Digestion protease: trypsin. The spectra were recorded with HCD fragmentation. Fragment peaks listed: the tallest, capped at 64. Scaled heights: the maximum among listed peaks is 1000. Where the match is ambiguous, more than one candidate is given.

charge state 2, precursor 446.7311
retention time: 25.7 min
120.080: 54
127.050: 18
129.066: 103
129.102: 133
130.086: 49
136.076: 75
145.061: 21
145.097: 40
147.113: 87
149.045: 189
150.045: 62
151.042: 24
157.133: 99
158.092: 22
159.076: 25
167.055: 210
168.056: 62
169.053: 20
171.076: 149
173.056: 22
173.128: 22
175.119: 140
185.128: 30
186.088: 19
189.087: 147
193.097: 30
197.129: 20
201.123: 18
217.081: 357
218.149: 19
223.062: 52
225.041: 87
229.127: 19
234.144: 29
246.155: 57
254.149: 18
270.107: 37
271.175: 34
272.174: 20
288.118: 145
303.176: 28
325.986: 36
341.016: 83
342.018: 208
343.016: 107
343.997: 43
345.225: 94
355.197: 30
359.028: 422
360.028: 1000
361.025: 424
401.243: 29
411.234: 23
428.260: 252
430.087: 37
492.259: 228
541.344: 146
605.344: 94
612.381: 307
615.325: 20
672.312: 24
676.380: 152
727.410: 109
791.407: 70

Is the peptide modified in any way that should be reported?
Affirmative: oxidation on M5.

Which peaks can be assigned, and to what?
175.12 y1 +R, 246.16 y2 +A, 345.23 y3 +V, 492.26 y4 +M[+15.9949], 605.34 y5 +I, 303.18 y5^2, 676.38 y6 +A, 791.41 y7 +D, 217.08 b2 +TD, 288.12 b3 +A, 158.09 y1-NH3, 229.13 y2-NH3, 428.26 y4-CH4SO, 541.34 y5-CH4SO, 271.18 y5-CH4SO^2, 612.38 y6-CH4SO, 727.41 y7-CH4SO, 270.11 b3-H2O, 189.09 a2

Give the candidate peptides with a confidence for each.
- TDAIM[+15.9949]VAR | 99%